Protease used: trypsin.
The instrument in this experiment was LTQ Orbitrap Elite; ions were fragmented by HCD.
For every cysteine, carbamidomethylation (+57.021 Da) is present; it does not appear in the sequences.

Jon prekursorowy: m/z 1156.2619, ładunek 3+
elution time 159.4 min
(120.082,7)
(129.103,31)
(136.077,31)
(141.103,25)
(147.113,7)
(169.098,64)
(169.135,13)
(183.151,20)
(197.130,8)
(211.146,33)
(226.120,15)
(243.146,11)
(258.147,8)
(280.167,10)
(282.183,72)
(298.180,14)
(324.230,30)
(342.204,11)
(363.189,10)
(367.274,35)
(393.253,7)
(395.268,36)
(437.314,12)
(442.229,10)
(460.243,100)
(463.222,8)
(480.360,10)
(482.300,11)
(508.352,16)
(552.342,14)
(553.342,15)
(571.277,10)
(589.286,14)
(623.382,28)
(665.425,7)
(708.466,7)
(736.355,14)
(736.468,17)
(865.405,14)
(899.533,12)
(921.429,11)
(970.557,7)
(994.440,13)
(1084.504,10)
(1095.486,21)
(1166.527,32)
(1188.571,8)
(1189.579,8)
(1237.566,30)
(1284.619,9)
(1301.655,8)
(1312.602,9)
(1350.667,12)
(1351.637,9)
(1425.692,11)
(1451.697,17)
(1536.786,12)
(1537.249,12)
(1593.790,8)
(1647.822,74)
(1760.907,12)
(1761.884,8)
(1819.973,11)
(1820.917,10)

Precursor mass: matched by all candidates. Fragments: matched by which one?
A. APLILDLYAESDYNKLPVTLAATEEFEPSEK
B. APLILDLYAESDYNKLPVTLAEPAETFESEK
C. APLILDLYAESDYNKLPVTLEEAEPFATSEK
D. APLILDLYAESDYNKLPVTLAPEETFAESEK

The peptide is APLILDLYAESDYNKLPVTLAATEEFEPSEK (A).

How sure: 99%
Fragment assignments:
* 120.08 = Imm-F
* 129.10 = y1-H2O
* 136.08 = Imm-Y
* 141.10 = a2
* 147.11 = y1
* 169.10 = b2
* 169.14 = internal PV-CO
* 183.15 = internal PL-CO
* 197.13 = internal PV
* 211.15 = internal PL
* 243.15 = internal NK
* 258.15 = y2-H2O
* 280.17 = internal PVT-H2O
* 282.18 = b3
* 298.18 = internal PVT
* 324.23 = internal PLI
* 342.20 = internal ILD
* 363.19 = y3
* 367.27 = a4
* 395.27 = b4
* 437.31 = internal PLIL
* 442.23 = y4-H2O
* 460.24 = y4
* 463.22 = internal DLYA
* 480.36 = a5
* 482.30 = internal PVTLA
* 508.35 = b5
* 552.34 = internal PLILD
* 553.34 = internal PVTLAA
* 571.28 = y5-H2O
* 589.29 = y5
* 623.38 = b6
* 665.43 = internal PLILDL
* 708.47 = a7
* 736.36 = y6
* 736.47 = b7
* 865.41 = y7
* 899.53 = b8
* 970.56 = b9
* 994.44 = y8
* 1095.49 = y9
* 1166.53 = y10
* 1237.57 = y11
* 1284.62 = y23++
* 1451.70 = y13
* 1647.82 = y15
* 1760.91 = y16
* 1819.97 = b16